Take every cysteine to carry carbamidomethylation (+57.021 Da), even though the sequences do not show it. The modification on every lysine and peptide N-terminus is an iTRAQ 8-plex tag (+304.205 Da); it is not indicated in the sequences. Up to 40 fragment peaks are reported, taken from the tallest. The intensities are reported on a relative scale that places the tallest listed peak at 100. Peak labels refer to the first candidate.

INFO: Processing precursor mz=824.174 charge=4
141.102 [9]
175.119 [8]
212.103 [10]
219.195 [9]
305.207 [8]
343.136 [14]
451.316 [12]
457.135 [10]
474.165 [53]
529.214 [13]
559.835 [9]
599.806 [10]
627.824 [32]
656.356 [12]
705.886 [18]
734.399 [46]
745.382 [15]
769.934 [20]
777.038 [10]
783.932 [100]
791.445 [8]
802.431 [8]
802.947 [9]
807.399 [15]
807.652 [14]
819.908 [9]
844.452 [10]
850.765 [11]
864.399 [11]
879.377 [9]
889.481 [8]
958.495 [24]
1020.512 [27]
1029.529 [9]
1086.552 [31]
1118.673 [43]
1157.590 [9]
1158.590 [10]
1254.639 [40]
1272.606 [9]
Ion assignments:
  175.119 y1+
  745.382 y6+
  844.452 y7+
  958.495 y8+
  1029.529 y9+
  1086.552 y10+
  1157.590 y11+
  1254.639 y12+
  627.824 y12++
  864.399 y16++
  599.806 b8++
  656.356 b9++
  705.886 b10++
  734.399 b11++
  783.932 b12++
  889.481 b14++
  1020.512 b16++
  819.908 precursor-NH3++++
  212.103 internal-PN
  474.165 internal-PNM[Oxidation]D
  1158.590 y11+ 13C
Peptide: DLNLPHGM[Oxidation]LVGVPNM[Oxidation]DPAGANVEEAIQR - confident, 99%
Modified residues: oxidation on M8 and oxidation on M15
Elemental formula: C133[13C]7H229N40[15N]O46S2
Bond coverage: 14 of 27
Protein match: Pseudouridine-5'-phosphate glycosidase (PTTT1_LOCUS5349, A0A8J9RZ83)
Neutral mass: 3292.667 Da
Stretches of unproven order: D1-M8, P13-N14, M15-D16, E23-Q27

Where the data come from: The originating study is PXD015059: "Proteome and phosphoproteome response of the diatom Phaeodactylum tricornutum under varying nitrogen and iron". Species sampled: Phaeodactylum tricornutum. The protein sample was treated with trypsin for digestion. Source instrument: LTQ Orbitrap Velos.